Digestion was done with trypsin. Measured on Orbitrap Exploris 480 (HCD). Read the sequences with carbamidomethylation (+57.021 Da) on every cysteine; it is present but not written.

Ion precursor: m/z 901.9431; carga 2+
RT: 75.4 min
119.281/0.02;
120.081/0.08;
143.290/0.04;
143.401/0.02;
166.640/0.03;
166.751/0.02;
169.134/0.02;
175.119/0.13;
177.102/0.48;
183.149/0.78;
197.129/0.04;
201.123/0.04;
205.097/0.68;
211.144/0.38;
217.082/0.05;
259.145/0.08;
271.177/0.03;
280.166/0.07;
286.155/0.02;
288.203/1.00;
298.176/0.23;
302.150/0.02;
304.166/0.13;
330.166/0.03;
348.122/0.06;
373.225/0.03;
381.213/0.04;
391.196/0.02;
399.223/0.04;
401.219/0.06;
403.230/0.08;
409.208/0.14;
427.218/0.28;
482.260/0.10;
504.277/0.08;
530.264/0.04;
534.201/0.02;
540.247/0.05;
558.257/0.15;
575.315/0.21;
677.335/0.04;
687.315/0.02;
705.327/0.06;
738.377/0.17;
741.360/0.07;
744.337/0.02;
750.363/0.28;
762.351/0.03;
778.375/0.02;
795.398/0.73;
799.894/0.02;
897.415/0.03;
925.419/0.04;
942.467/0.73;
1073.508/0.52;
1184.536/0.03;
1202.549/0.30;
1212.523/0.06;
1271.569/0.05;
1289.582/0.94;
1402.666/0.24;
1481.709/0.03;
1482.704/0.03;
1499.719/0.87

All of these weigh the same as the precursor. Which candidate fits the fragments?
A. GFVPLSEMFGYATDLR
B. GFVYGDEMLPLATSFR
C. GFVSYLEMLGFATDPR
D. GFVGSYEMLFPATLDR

A, i.e. GFVPLSEMFGYATDLR.

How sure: 99%
Interpreted peaks: 288.20 y(2)+, 1289.58 y(11)+, 1499.72 y(13)+, 183.15 internal PL-CO, 795.40 y(7)+, 942.47 y(8)+, 205.10 b(2)+, 1073.51 y(9)+, 177.10 a(2)+, 211.14 internal PL, 1202.55 y(10)+, 427.22 internal PLSE, 750.36 y(13)++, 1402.67 y(12)+, 298.18 internal PLS, 575.32 y(5)+, 738.38 y(6)+, 558.26 internal PLSEM, 304.17 b(3)+, 175.12 y(1)+, 120.08 imm. F, 504.28 y(4)+, 403.23 y(3)+, 280.17 internal PLS-H2O, 741.36 y(13)-H2O++, 705.33 internal PLSEMF, 348.12 internal SEM, 401.22 b(4)+, 217.08 internal SE, 1271.57 y(11)-H2O+, 197.13 internal VP, 201.12 internal LS, 1184.54 y(10)-H2O+, 1482.70 y(13)-NH3+, 1481.71 y(13)-H2O+, 330.17 internal LSE, 373.23 a(4)+, 271.18 y(2)-NH3+, 286.16 b(3)-H2O+, 799.89 y(14)++, 169.13 internal VP-CO, 778.38 y(7)-NH3+